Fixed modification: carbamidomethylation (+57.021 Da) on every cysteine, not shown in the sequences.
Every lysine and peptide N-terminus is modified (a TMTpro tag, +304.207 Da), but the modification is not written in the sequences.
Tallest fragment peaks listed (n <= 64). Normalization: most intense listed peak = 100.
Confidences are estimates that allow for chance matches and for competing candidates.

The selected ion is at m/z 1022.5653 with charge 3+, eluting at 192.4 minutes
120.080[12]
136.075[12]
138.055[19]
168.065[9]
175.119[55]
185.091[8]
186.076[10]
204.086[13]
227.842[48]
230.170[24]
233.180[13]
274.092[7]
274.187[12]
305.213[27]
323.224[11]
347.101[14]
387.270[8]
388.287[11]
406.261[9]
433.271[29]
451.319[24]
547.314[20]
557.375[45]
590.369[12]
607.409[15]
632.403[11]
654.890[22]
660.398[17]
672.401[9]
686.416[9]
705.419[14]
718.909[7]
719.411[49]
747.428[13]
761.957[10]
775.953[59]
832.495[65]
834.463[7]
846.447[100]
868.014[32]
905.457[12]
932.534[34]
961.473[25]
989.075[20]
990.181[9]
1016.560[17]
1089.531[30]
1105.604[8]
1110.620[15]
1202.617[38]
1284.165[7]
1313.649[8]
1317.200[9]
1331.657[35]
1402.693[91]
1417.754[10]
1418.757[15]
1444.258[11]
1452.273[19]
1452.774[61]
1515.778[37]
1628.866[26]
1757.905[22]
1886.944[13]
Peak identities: 846.447 (y7+), 1402.693 (y12+), 832.495 (b9++), 775.953 (b8++), 175.119 (y1+), 719.411 (b7++), 557.375 (y5+), 1202.617 (y10+), 1515.778 (y13+), 1331.657 (y11+), 932.534 (b11++), 868.014 (b10++), 1089.531 (y9+), 433.271 (b1+), 305.213 (intact tag), 1628.866 (y14+), 961.473 (y8+), 1757.905 (y15+), 654.890 (b6++), 547.314 (b2+), 989.075 (b12++), 660.398 (b3+), 1016.560 (precursor-H2O+++), 1110.620 (b14++), 347.101 (internal CEG), 747.428 (b4+), 1886.944 (y16+), 590.369 (b5++), 274.187 (y2+), 632.403 (a3+), 686.416 (y6+), 1317.200 (y20++), 1313.649 (y11-H2O+), 387.270 (y3+)
Rank 1: QNLSKEELIAELQDCEGLIVR - almost certain
PTMs: only the fixed ones | Calculated monoisotopic mass: 3064.6724 Da | Intensity explained: 69% | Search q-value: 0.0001 | Organism: Homo sapiens | Precursor neutral mass: 3064.674 Da

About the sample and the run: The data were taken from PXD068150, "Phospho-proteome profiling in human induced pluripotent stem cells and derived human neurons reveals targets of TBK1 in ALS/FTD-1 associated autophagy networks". Organism: Homo sapiens. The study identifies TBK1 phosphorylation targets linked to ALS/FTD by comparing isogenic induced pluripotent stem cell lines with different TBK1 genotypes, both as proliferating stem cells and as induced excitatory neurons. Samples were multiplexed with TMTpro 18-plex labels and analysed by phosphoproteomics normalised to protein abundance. The sample: method: TMTpro 18-plex, Orbitrap HCD MS2. Peptides were produced with trypsin as the protease. How were the ions fragmented? By HCD.